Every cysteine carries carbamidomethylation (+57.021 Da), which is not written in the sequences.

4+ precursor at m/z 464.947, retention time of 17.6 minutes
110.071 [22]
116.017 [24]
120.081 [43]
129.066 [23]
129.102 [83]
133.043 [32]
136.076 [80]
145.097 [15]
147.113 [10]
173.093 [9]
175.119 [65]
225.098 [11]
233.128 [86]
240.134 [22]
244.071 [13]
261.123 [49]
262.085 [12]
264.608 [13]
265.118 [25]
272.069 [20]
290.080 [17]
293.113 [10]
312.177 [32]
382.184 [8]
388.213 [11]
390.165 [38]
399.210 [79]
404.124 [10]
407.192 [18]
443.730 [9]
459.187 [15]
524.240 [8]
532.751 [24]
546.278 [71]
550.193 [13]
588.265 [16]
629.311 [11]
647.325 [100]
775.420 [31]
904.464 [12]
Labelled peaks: 110.07 Imm-H, 120.08 Imm-F, 133.04 Imm-C(cam), 136.08 Imm-Y, 175.12 y1, 225.10 internal SH, 233.13 a2, 261.12 b2, 262.09 internal EC-CO, 265.12 internal YE-CO, 272.07 internal EC-H2O, 290.08 internal EC, 293.11 internal YE, 312.18 y2, 382.18 y3-NH3, 388.21 y6(2+), 390.17 b3, 399.21 y3, 404.12 internal ECN, 443.73 y7-H2O(2+), 524.24 y8-NH3(2+), 532.75 y8(2+), 546.28 y4, 550.19 b4, 588.27 y9-H2O(2+), 629.31 y5-H2O, 647.33 y5, 775.42 y6, 904.46 y7
First choice: PYECNECEKTFSHR (confidence 99%)
Mods: only the fixed ones
Elemental formula: C77H113N23O27S2
Intensity explained: 80%
Cleavages seen: 11 of 13
Precursor neutral mass: 1855.759 Da
Stretches of unproven order: P1-Y2, N5-E6

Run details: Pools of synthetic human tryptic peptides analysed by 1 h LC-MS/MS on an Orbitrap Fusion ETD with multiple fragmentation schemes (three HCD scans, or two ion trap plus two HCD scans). Experimental condition: run type: standard. Ion dissociation was performed by HCD. Origin: chemical peptide synthesis.